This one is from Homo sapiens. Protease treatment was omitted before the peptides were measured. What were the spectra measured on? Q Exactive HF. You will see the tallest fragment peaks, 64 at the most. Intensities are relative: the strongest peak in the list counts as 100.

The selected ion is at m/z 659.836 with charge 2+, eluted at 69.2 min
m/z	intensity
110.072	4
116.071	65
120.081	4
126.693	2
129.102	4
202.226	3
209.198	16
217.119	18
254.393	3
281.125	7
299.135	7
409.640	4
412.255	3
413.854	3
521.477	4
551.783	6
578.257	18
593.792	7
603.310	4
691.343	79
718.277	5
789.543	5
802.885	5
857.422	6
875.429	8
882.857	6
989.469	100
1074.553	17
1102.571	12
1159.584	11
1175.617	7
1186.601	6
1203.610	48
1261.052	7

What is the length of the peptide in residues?
11 amino acid residues.

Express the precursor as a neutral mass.
Neutral mass = 2 × (m/z − 1.00728) = 1317.657 Da.

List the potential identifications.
{"REYEIPSNLTP": "near certain, 99%"}

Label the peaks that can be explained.
989.469 b(8)
691.343 b(5)
116.071 y(1)
1203.610 b(10)
217.119 y(2)
578.257 b(4)
875.429 b(7)
1175.617 a(10)
281.125 int PSN-H2O
299.135 int PSN
593.792 b(10)-NH3++
551.783 b(9)++
857.422 b(7)-H2O

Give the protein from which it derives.
Nuclear pore complex protein Nup133 (NUP133, Q8WUM0), residues 675 to 685.

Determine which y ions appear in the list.
y1 and y2.

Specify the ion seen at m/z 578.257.
For m/z 578.257, the assignment is b(4): the first 4 residues (REYE), charge 1+.